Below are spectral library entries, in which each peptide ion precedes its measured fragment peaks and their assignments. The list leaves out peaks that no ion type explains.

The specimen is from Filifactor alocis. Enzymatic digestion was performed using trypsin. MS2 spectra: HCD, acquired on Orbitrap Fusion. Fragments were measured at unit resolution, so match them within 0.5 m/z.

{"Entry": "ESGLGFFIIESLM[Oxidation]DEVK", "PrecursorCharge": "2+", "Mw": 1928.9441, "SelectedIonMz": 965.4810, "ions": [[199.13, 13, "b2-H2O"], [255.99, 11, "b3-H2O"], [274.05, 27, "b3"], [359.19, 16, "a4"], [426.03, 44, "b5-H2O"], [427.20, 9, "b5-H2O 13C"], [490.19, 14, "y4"], [563.27, 15, "a6"], [573.19, 39, "b6-H2O"], [591.31, 22, "b6"], [710.33, 11, "a7"], [720.31, 40, "b7-H2O"], [721.34, 18, "b7-H2O 13C"], [738.36, 16, "b7"], [750.31, 11, "y6"], [833.36, 17, "b8-H2O"], [837.35, 45, "y7"], [838.31, 13, "y7 13C"], [851.49, 13, "b8"], [948.38, 17, "y8-H2O"], [1079.44, 100, "y9"], [1080.36, 61, "y9 13C"], [1192.49, 58, "y10"], [1193.45, 49, "y10 13C"], [1275.49, 35, "b12-H2O"], [1276.54, 17, "b12-H2O 13C"], [1339.51, 61, "y11"], [1340.55, 42, "y11 13C"], [1422.61, 10, "b13-H2O"], [1486.63, 22, "y12"], [1487.49, 16, "y12 13C"], [1543.64, 22, "y13"], [1544.64, 21, "y13 13C"]]}
Match probability: 0.99

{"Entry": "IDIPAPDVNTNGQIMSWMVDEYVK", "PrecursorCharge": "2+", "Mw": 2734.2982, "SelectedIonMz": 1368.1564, "ions": [[147.16, 7, "y1"], [229.16, 12, "b2 or y2-NH3"], [246.21, 8, "y2"], [342.20, 8, "b3"], [409.28, 16, "y3"], [439.41, 9, "b4"], [509.99, 7, "b5"], [538.22, 26, "y4"], [653.22, 64, "y5"], [654.26, 15, "y5 13C"], [752.33, 7, "y6"], [883.29, 29, "y7"], [884.19, 11, "y7 13C"], [1069.51, 9, "y8"], [1113.59, 51, "y19^2+"], [1150.37, 7, "b11"], [1156.29, 28, "y9"], [1157.33, 11, "y9 13C"], [1197.70, 100, "y21^2+"], [1287.51, 18, "y10"], [1288.47, 11, "y10 13C"], [1400.59, 11, "y11"], [1585.57, 13, "y13"], [1586.58, 8, "y13 13C"], [1914.67, 7, "y16"], [1915.57, 8, "y16 13C"]]}
Match probability: 0.99

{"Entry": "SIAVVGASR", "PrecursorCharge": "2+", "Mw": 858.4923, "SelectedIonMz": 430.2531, "ions": [[157.03, 2, "y1-H2O"], [158.15, 3, "y1-NH3"], [173.07, 100, "a2"], [175.09, 4, "y1"], [201.06, 39, "b2"], [272.16, 29, "b3"], [333.05, 2, "y3"], [371.15, 7, "b4"], [373.22, 5, "y4-NH3"], [390.13, 31, "y4"], [391.16, 6, "y4 13C"], [472.22, 3, "y5-NH3"], [489.24, 47, "y5"], [490.31, 12, "y5 13C"], [588.32, 26, "y6"], [589.39, 8, "y6 13C"], [659.33, 75, "y7"], [660.33, 31, "y7 13C"]]}
Match probability: 0.99